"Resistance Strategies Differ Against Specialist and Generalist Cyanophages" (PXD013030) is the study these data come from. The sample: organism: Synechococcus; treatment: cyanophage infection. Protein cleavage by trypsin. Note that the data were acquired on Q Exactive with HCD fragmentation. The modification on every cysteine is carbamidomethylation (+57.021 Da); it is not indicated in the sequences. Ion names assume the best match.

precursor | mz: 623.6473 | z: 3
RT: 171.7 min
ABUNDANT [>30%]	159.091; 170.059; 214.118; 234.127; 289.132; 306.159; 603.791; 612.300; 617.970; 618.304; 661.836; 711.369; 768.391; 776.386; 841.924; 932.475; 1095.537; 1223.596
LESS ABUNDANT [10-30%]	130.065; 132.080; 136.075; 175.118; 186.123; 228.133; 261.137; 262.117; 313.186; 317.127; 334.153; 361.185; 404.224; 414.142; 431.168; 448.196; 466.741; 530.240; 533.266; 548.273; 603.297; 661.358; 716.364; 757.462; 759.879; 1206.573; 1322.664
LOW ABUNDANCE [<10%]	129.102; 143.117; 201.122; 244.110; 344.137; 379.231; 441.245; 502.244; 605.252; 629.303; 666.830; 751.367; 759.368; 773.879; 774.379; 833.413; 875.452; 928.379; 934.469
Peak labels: 175.118 y1; 404.224 y3; 533.266 y4; 661.358 y5; 776.386 y6; 875.452 y7; 932.475 y8; 466.741 y8²⁺; 1095.537 y9; 548.273 y9²⁺; 1223.596 y10; 612.300 y10²⁺; 1322.664 y11; 661.836 y11²⁺; 711.369 y12²⁺; 768.391 y13²⁺; 841.924 y14²⁺; 334.153 b2; 448.196 b3; 1206.573 y10-NH3; 603.297 y10-H2O²⁺; 603.791 y10-NH3²⁺; 759.879 y13-NH3²⁺; 833.413 y14-NH3²⁺; 431.168 b3-NH3; 530.240 b4-NH3; 629.303 b5-NH3; 306.159 a2; 617.970 precursor-NH3³⁺; 186.123 int. NV-CO; 214.118 int. NV; 228.133 int. VQ; 262.117 int. FN; 313.186 int. NVV; 361.185 int. FNV; 441.245 int. NVVQ; 136.075 immonium Y; 159.091 immonium W; 618.304 precursor-NH3³⁺+i
Best match: WFNVVQYGVDKETQR (secure)
Modified residues: none; Precursor error: -0.9 ppm; Matched intensity: 75%; Cleavages seen: 13 of 14; Residues whose order the peaks leave open: T13-Q14